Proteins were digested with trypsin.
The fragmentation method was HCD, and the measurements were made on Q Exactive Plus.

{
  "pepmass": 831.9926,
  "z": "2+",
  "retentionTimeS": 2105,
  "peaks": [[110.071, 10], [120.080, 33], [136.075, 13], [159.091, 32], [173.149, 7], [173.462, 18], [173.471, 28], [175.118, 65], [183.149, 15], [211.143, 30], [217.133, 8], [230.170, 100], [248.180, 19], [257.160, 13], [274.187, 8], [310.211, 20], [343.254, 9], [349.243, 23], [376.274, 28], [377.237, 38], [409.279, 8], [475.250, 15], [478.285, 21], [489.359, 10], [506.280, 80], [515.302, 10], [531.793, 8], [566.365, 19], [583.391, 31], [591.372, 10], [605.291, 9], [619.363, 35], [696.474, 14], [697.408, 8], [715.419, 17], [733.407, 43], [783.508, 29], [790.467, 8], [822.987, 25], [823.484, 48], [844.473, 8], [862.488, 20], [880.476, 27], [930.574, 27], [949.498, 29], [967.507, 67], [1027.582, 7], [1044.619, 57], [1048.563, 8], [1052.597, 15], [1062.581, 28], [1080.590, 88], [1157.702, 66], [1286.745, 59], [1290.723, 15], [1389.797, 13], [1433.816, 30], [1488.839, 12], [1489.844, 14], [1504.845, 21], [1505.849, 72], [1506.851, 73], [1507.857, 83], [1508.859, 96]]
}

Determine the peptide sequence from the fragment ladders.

With m/z 831.9926 and charge 2+, the precursor has a neutral mass of 1661.971 Da.

Here is the y series, read from the C-terminus and starting from water plus a proton (19.018):
y1 175.118: +156.100 = R
y2 274.187: +99.069 = V
y? 583.391: +309.204 = a gap that this step does not resolve
y? 696.474: +113.083 = L/I
y? 783.508: +87.034 = S
y? 930.574: +147.066 = F
y? 1044.619: +114.045 = N
y? 1157.702: +113.083 = L/I
y? 1286.745: +129.043 = E
The whole peptide (MH+) lies 376.23 above the last y ion, matching F with the terminal +229.16

b series | from N-terminus | start H+ (1.007):
b1 377.237: +376.230 = F with the terminal +229.16
b2 506.280: +129.043 = E
b3 619.363: +113.083 = L/I
b4 733.407: +114.044 = N
b5 880.476: +147.069 = F
b6 967.507: +87.031 = S
b7 1080.590: +113.083 = L/I
b9 1290.723: +210.133 = a gap consistent with L/I + P
b10 1389.797: +99.074 = V
MH+ less water exceeds the last b ion by 255.17, corresponding to a gap consistent with R + V

Sequence with mass gaps: (tmt)-FELNFSL<gap 210.133>VVR. I and L are not distinguished.

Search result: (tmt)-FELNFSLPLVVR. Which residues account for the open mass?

Gap 210.133 -> PL (210.137)
Its calculated mass is 1661.971 Da, and the precursor gives 1661.971.

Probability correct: 0.99
Interpreted peaks: 175.118 y1 +R, 274.187 y2 +V, 583.391 y5 +PLV, 696.474 y6 +L, 783.508 y7 +S, 930.574 y8 +F, 1044.619 y9 +N, 1157.702 y10 +L, 1286.745 y11 +E, 377.237 b1 +(tmt)-F, 506.280 b2 +E, 619.363 b3 +L, 733.407 b4 +N, 880.476 b5 +F, 967.507 b6 +S, 1080.590 b7 +L, 1290.723 b9 +PL, 1389.797 b10 +V, 257.160 y2-NH3, 566.365 y5-NH3, 1027.582 y9-NH3, 949.498 b6-H2O, 1062.581 b7-H2O, 349.243 a1, 478.285 a2, 591.372 a3, 1052.597 a7, 822.987 precursor-H2O++, 823.484 precursor-NH3++, 183.149 int LP-CO, 211.143 int LP, 310.211 int PLV, 409.279 int PLVV, 120.080 Imm-F, 230.170 tag ion